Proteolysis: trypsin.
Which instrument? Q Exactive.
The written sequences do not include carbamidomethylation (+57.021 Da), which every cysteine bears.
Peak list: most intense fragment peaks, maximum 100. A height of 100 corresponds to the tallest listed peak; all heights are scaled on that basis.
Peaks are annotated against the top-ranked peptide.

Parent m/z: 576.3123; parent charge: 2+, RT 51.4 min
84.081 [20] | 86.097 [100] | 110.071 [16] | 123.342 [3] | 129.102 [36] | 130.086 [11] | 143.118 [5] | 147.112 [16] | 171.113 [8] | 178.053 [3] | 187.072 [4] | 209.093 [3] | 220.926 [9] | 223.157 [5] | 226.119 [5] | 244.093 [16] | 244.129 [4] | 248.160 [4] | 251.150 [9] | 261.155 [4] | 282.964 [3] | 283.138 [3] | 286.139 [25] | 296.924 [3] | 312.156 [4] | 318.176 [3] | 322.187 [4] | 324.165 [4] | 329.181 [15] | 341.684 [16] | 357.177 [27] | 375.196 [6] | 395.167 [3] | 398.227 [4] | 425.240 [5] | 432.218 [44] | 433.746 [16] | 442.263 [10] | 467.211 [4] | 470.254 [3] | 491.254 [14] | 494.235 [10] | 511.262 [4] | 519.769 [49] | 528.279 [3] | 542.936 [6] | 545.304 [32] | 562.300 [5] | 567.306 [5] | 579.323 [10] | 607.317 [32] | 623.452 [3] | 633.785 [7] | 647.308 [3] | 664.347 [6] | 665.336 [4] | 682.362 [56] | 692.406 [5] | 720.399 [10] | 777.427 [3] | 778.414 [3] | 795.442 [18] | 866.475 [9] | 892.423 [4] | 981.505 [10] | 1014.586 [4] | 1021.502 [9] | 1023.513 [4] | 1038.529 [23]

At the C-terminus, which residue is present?
Lysine (K).

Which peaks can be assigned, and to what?
y1 +K at 147.112 | y2 +N at 261.155 | y3 +G at 318.176 | y4 +G at 375.196 | y5 +G at 432.218 | y6 +I at 545.304 | y7 +H at 682.362 | y7++ at 341.684 | y8 +L at 795.442 | y8++ at 398.227 | y9 +A at 866.475 | y9++ at 433.746 | y10 +D at 981.505 | y10++ at 491.254 | y11 +G at 1038.529 | y11++ at 519.769 | b2 +IG at 171.113 | b3 +D at 286.139 | b4 +A at 357.177 | b5 +L at 470.254 | b6 +H at 607.317 | b7 +I at 720.399 | b8 +G at 777.427 | y1-H2O at 129.102 | y1-NH3 at 130.086 | y2-NH3 at 244.129 | y6-NH3 at 528.279 | y7-NH3 at 665.336 | y8-NH3 at 778.414 | y11-NH3 at 1021.502 | y11-NH3++ at 511.262 | a2 at 143.118 | a4 at 329.181 | a5 at 442.263 | a6 at 579.323 | a7 at 692.406 | precursor-H2O++ at 567.306 | internal-DA at 187.072 | internal-LH-CO at 223.157 | internal-GDA at 244.093 | internal-LH at 251.150 | internal-ALH at 322.187 | immonium K-NH3 at 84.081 | immonium L/I at 86.097 | immonium H at 110.071

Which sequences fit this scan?
IGDALHIGGGNK
Match confidence: near certain

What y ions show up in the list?
y1, y2, y3, y4, y5, y6, y7, y8, y9, y10 and y11.